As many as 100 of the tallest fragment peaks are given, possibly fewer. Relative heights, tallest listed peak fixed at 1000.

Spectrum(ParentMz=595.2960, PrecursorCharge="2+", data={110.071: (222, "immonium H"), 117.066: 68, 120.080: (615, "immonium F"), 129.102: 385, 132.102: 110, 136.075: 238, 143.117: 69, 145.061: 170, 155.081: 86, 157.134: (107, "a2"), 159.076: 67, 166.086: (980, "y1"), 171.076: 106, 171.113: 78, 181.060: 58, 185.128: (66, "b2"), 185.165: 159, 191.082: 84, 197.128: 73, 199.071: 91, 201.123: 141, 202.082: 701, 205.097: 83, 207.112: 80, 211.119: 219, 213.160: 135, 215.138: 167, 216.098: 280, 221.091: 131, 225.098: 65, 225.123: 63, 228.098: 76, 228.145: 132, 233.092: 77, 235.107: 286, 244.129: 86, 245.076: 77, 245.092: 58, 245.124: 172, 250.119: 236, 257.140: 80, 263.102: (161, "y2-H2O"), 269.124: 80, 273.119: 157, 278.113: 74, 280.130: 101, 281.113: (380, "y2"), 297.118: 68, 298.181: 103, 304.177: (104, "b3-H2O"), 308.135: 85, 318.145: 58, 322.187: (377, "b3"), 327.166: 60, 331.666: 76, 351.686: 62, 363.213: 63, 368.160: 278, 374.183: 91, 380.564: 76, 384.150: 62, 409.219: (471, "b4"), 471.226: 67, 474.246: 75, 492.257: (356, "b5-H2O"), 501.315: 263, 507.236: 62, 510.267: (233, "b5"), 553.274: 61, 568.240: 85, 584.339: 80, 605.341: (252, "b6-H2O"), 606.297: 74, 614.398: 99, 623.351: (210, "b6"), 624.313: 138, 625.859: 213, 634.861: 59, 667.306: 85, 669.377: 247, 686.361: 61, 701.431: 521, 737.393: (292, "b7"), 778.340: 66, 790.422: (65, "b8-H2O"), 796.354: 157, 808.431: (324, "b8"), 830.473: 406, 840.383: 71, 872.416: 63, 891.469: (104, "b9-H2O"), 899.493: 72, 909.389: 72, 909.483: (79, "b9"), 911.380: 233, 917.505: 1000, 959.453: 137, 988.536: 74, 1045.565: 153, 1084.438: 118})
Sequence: AIHSTINATDF (99%)
Modified residues: none | Molecular formula: C52H80N14O18 | Calculated mass: 1188.5775 Da | Precursor error: -0.0 ppm | Share of listed intensity explained: 32% | Cleavages seen: 9 of 10 | Species: Caenorhabditis elegans | Neutral mass: 1188.577 Da | Stretches of unproven order: A1-I2

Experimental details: Sample from Caenorhabditis elegans. Recorded for this sample: strain: syp-4::ha(ie29); gfp::cosa-1(meIs8); genotype: HA-tagged SYP-4, GFP-tagged COSA-1; material: meiotic nuclei from germline; time: young adult (48 hours after L1); medium: peptone-enriched nematode growth medium with E. coli OP50; treatment: bait: anti-HA antibody (SYP-4::HA); extract: anti-HA immunoprecipitation, in-gel digestion. Enzymatic digestion was performed using chymotrypsin.